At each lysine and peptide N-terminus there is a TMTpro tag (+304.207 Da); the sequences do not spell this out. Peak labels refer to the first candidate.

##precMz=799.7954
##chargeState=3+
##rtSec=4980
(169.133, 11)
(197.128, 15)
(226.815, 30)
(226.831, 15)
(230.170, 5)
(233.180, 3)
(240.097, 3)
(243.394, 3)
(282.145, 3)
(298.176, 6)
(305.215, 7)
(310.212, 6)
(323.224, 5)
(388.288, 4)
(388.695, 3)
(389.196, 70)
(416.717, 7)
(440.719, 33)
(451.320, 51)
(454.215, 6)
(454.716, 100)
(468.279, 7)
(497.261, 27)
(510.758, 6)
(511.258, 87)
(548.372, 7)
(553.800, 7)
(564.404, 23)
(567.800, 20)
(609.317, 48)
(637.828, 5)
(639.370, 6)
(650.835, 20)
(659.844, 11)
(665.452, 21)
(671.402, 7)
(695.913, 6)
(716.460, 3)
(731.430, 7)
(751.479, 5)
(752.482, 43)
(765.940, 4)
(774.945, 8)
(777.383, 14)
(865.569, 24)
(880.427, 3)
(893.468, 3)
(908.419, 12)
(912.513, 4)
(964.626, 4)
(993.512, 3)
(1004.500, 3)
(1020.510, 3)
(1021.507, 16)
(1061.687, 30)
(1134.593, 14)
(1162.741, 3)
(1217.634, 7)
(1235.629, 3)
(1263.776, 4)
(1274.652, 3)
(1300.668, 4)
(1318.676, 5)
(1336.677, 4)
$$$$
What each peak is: {"451.320": "y1", "564.404": "y2", "665.452": "y3", "752.482": "y4", "865.569": "y5", "964.626": "y6", "1061.687": "y7", "1162.741": "y8", "1263.776": "y9", "468.279": "b1", "777.383": "b4", "389.196": "b4²⁺", "908.419": "b5", "454.716": "b5²⁺", "1021.507": "b6", "511.258": "b6²⁺", "1134.593": "b7", "567.800": "b7²⁺", "1235.629": "b8", "1336.677": "b9", "1217.634": "b8-H2O", "609.317": "b8-H2O²⁺", "1318.676": "b9-H2O", "659.844": "b9-H2O²⁺", "880.427": "a5", "993.512": "a6", "169.133": "int PV-CO", "197.128": "int PV", "298.176": "int TPV", "310.212": "int PVI", "305.215": "whole tag"}
Rank 1: YHGDMLLTTPVISTLK [confident, 99%]
Mods: only the fixed ones
Elemental formula: C97[13C]14H183N21[15N]4O30S
Theoretical neutral mass: 2396.3634 Da
Error: +0.4 ppm
Backbone bonds with an ion: 13 of 15
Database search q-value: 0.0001
Order not fixed by the main ion series: H2-D4

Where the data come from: Digestion enzyme: trypsin. Instrument used: Orbitrap Fusion Lumos.